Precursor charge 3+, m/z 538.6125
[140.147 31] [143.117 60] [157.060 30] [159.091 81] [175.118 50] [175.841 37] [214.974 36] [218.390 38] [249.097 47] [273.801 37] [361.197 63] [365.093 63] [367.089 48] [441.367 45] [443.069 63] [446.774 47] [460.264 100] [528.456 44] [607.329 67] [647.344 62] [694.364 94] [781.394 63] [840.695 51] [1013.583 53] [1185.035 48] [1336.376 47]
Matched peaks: y1 +R (175.118); y2 +W (361.197); y3 +V (460.264); y4 +F (607.329); y5 +S (694.364); y6 +S (781.394); b6 (647.344); a2 (143.117); imm. W (159.091)
Ranking:
  AVEHPLWSSFVWR: near certain, 99%
Chemical formula: C78H108N20O18
Monoisotopic mass: 1612.8150 Da
Precursor error: +0.4 ppm
Bond coverage: 7 of 12
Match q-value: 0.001
Protein's organism: Mycolicibacterium smegmatis
Neutral mass: 1612.816 Da
Order taken from the database: A1-L6

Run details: Sample from Mycolicibacterium smegmatis. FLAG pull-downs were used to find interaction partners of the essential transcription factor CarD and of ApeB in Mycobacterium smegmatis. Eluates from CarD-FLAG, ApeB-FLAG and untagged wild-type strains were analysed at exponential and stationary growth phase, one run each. Sample conditions: material: cells; genotype: ApeB-FLAG; treatment: anhydrotetracycline induction; dose: 10 ng/mL anhydrotetracycline; time: stationary phase (24 h); medium: Middlebrook 7H9 with 0.2% glycerol and 0.05% Tween 80; extract: anti-FLAG immunoprecipitation eluate. Proteins were digested with trypsin. MS2 spectra: HCD, acquired on Orbitrap Fusion Lumos.